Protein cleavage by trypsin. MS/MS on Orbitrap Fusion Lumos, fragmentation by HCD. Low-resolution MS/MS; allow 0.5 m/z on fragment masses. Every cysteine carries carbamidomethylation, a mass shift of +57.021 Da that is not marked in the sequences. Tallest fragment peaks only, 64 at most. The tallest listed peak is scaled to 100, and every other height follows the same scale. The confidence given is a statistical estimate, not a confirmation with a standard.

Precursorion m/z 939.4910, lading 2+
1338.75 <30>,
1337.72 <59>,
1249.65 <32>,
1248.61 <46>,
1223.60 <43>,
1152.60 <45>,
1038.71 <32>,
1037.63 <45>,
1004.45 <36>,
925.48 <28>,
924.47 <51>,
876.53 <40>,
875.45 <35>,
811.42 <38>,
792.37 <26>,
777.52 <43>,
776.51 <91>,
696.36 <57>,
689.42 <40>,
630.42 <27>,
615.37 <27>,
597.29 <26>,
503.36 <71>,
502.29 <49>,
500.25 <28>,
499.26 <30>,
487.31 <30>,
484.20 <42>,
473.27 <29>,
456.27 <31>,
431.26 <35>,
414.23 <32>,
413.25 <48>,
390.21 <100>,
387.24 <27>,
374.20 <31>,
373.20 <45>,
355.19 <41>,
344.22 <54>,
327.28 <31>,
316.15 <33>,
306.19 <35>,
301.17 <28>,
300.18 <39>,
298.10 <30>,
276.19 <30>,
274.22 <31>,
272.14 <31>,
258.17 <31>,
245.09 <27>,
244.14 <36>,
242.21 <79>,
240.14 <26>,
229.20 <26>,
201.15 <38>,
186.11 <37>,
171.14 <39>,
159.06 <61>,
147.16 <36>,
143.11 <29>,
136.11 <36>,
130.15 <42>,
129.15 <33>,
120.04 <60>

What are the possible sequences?
GIAIWNADLLDYSGLTR
Confidence in the match: 99%
Close rivals: nothing close

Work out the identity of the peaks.
276.19 [y2], 696.36 [y6], 811.42 [y7], 924.47 [y8], 1037.63 [y9], 1152.60 [y10], 1223.60 [y11], 1337.72 [y12], 171.14 [b2], 242.21 [b3], 355.19 [b4], 143.11 [a2], 327.28 [a4], 136.11 [immonium Y], 159.06 [immonium W], 925.48 [y8 isotope], 1038.71 [y9 isotope], 1338.75 [y12 isotope]

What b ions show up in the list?
b2, b3 and b4.

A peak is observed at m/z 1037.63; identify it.
The identity of the m/z 1037.63 peak is y9: the last 9 residues (LLDYSGLTR), charge 1+.

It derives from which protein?
Di-N-acetylchitobiase (A0A913X1Q6), residues 337 to 353.

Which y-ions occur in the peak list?
y2, y6, y7, y8, y9, y10, y11 and y12.